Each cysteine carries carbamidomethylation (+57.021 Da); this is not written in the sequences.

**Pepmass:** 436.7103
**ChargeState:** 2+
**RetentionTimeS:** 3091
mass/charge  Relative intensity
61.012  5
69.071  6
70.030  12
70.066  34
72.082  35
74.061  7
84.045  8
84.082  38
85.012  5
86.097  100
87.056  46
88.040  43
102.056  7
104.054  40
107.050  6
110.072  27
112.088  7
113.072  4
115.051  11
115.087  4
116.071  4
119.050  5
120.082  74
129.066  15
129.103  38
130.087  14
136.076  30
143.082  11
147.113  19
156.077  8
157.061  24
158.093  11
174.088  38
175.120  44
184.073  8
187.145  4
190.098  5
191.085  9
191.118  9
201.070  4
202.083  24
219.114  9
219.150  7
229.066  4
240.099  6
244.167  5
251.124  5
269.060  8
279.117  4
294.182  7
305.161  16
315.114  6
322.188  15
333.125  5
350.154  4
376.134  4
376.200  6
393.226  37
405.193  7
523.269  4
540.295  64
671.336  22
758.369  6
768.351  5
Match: NSMFAFR
Probability: 99%
Formula: C39H57N11O10S; Cleavages seen: 6 of 6; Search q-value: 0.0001; Order taken from the database: none
Matched peaks:
87.056  a1
104.054  M immonium
112.088  R-NH3 immonium
120.082  F immonium
158.093  y1-NH3
174.088  a2
175.120  y1
184.073  b2-H2O
191.118  int(FA-CO)
202.083  b2
219.114  int(FA)
251.124  int(MF-CO)
279.117  int(MF)
305.161  y2-NH3
315.114  b3-H2O
322.188  y2
333.125  b3
350.154  int(MFA)
376.200  y3-NH3
393.226  y3
523.269  y4-NH3
540.295  y4
671.336  y5
758.369  y6

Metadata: Organisms in this study: Candidatus Kuenenia stuttgartensis and Candidatus Brocadia sapporoensis. Experimental condition: material: enrichment culture biomass. Proteolytic enzyme: trypsin. Run on Q Exactive, fragmented with HCD.